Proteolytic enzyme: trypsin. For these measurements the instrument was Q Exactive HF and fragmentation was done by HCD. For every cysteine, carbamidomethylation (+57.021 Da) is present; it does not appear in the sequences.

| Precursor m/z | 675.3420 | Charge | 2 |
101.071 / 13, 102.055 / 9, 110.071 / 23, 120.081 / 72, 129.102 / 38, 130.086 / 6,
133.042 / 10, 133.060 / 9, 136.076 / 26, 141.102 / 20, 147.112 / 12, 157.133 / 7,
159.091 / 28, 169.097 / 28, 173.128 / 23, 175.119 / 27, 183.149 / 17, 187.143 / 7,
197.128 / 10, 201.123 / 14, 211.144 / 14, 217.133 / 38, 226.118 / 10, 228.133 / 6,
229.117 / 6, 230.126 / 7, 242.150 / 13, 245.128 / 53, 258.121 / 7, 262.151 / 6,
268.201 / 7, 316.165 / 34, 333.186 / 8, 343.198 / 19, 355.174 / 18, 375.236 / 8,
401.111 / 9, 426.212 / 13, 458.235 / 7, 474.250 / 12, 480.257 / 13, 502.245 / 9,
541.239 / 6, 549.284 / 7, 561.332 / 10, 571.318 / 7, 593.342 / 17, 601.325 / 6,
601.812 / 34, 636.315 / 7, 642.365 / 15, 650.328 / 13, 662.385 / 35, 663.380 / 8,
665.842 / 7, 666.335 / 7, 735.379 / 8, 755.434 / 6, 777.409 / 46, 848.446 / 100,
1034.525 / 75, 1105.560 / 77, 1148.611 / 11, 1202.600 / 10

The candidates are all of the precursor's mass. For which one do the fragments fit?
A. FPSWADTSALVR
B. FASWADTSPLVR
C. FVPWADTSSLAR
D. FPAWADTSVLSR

D
Counting the matched b and y ions gives 5 for A, 3 for B, 4 for C and 13 for D.

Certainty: confident
Peak assignments: 175.119 = y1, 262.151 = y2, 375.236 = y3, 561.332 = y5, 662.385 = y6, 777.409 = y7, 848.446 = y8, 1034.525 = y9, 1105.560 = y10, 601.812 = y11^2, 245.128 = b2, 316.165 = b3, 502.245 = b4, 217.133 = a2, 474.250 = a4, 666.335 = parent-H2O^2, 141.102 = int(PA-CO), 169.097 = int(PA), 173.128 = int(LS-CO), 201.123 = int(LS), 230.126 = int(AW-CO), 258.121 = int(AW), 355.174 = int(PAW), 426.212 = int(PAWA), 541.239 = int(PAWAD), 120.081 = imm(F), 159.091 = imm(W)